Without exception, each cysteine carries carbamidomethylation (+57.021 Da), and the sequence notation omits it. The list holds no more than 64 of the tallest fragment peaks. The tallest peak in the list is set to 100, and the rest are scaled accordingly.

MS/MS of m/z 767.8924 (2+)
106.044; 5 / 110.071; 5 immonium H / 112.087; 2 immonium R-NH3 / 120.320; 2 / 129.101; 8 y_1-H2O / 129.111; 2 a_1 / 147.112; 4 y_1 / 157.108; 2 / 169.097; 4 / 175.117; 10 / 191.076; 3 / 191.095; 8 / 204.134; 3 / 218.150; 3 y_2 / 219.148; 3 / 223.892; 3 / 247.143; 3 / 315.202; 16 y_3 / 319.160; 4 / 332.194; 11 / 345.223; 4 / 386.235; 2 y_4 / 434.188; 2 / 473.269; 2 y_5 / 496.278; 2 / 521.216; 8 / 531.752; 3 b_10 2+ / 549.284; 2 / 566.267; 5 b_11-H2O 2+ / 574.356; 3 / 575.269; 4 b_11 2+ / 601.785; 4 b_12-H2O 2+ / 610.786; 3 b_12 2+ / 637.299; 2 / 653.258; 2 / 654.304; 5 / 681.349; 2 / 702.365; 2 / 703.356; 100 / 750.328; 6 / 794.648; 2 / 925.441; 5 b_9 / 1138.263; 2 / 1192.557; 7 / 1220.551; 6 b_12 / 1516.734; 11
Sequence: RPGEAGPPYHSAPAK [90%]
PTMs: none | Calculated mass: 1533.7688 Da | Explained intensity: 25% | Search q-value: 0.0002 | Protein match: protein-glutamate O-methyltransferase (cheR, A0ABY3YYG0) | Location: 273-287 | Residues the ladder does not order: R1-Y9

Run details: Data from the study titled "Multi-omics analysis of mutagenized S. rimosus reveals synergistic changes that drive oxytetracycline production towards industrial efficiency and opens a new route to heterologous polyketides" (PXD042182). Sample organism: Streptomyces rimosus subsp. rimosus. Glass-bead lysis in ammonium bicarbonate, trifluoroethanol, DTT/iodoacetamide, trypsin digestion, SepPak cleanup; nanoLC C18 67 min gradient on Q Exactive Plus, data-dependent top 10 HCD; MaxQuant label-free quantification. Experimental condition: material: cells. Digestion was done with trypsin. Note that fragments of known charge are reported as if singly charged.